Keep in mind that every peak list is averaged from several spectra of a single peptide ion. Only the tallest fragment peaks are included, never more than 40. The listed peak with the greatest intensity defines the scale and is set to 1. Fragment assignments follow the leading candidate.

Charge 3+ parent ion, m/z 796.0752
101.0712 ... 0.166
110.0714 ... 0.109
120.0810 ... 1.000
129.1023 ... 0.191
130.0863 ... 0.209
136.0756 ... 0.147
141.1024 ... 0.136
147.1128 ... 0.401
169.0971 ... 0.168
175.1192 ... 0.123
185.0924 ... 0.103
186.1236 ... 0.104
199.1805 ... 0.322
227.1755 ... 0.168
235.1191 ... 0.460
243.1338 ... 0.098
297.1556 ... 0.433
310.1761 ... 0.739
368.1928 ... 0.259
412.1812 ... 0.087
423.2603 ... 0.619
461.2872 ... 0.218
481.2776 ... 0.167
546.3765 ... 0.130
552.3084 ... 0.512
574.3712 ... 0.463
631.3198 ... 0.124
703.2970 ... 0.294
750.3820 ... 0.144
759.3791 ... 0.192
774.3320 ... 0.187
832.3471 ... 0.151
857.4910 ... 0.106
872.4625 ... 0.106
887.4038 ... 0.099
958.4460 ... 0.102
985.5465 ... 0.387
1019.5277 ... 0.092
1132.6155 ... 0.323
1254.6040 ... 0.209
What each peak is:
m/z 147.1128: y1 +K
m/z 310.1761: y2 +Y
m/z 423.2603: y3 +L
m/z 552.3084: y4 +E
m/z 703.2970: y5 +C[+47.9847]
m/z 774.3320: y6 +A
m/z 1254.6040: y11
m/z 227.1755: b2 +LL
m/z 461.2872: b4 +PH
m/z 574.3712: b5 +I
m/z 857.4910: b8 +PAD
m/z 985.5465: b9 +Q
m/z 1132.6155: b10 +F
m/z 129.1023: y1-18
m/z 130.0863: y1-17
m/z 199.1805: a2
m/z 546.3765: a5
m/z 141.1024: internal PA-28
m/z 169.0971: internal PA
m/z 235.1191: internal PH
m/z 243.1338: internal EL
m/z 297.1556: internal PAQ
m/z 368.1928: internal PAQA
m/z 412.1812: internal PADQ
m/z 481.2776: internal PAQAL
m/z 631.3198: internal PHIPAD
m/z 101.0712: imm(Q)
m/z 110.0714: imm(H)
m/z 120.0810: imm(F)
m/z 136.0756: imm(Y)
Leading candidate: LLPHIPADQFPAQALAC[+47.9847]ELYK
P(correct): 0.99
Mods: trioxidation on C17 | Formula: C109H168N26O32S | Monoisotopic mass: 2385.2039 Da | Cleavages seen: 12 of 20 | Organism: Escherichia coli

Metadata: The biological material was derived from Escherichia coli. Fragmentation type: HCD.